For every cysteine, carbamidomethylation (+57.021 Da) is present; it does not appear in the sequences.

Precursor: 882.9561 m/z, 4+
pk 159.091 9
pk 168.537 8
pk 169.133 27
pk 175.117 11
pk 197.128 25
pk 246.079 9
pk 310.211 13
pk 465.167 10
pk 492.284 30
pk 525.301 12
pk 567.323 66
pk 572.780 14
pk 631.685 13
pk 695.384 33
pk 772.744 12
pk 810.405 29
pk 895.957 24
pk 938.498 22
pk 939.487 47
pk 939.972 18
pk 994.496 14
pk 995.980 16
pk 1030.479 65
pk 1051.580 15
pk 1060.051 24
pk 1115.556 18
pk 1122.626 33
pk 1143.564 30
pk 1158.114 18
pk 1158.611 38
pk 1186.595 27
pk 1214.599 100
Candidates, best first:
1. SVDRLDETNLAPVLQSPDGNWVALKDGAPPPTR: high
Elemental formula: C154H246N44O51
Mass error: -1.6 ppm
Explained intensity: 81%
Organism: Homo sapiens
Measured neutral mass: 3527.795 Da
Peak assignments:
y_1	175.117
y_5	567.323
y_7	695.384
y_8	810.405
y_9	938.498
y_10	1051.580
y_11	1122.626
y_17^2	895.957
y_18^2	939.487
y_20^2	1060.051
y_22^2	1158.114
b_9	1030.479
b_10	1143.564
b_11	1214.599
y_19-H2O^2	994.496
b_19-NH3^2	995.980
internal PV-CO	169.133
internal PV	197.128
internal PVL	310.211
internal PVLQS	525.301
immonium W	159.091
y_22^2 M+1	1158.611

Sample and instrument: The sample comes from Homo sapiens. Sample details: material: retinal pigment epithelium, organelle-enriched fraction; clinical group: no AMD (Minnesota Grading System stage 1). Cleaved with trypsin. The instrument in this experiment was Orbitrap Fusion Lumos.